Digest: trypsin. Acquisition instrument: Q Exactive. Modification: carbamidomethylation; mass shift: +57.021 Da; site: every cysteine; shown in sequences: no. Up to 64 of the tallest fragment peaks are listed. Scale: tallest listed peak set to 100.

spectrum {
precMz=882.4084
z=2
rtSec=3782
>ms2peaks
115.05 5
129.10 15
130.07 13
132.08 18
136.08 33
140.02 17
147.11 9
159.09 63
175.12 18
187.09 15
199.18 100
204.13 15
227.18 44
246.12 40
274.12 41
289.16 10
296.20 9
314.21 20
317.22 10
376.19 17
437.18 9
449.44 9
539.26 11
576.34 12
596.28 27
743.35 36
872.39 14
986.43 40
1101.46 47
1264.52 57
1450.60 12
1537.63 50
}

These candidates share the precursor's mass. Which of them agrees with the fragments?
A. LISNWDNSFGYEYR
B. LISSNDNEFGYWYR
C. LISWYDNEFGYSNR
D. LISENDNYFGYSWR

C = LISWYDNEFGYSNR. Counting the matched b and y ions gives 5 for A, 5 for B, 14 for C and 5 for D.

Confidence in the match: confident, 99%
Interpreted peaks: 136.08 is immonium Y, 159.09 is immonium W, 175.12 is y1, 199.18 is a2, 227.18 is b2, 246.12 is internal-SW-CO, 274.12 is internal-SW, 289.16 is y2, 296.20 is b3-H2O, 314.21 is b3, 376.19 is y3, 437.18 is internal-SWY, 539.26 is y4, 596.28 is y5, 743.35 is y6, 872.39 is y7, 986.43 is y8, 1101.46 is y9, 1264.52 is y10, 1450.60 is y11, 1537.63 is y12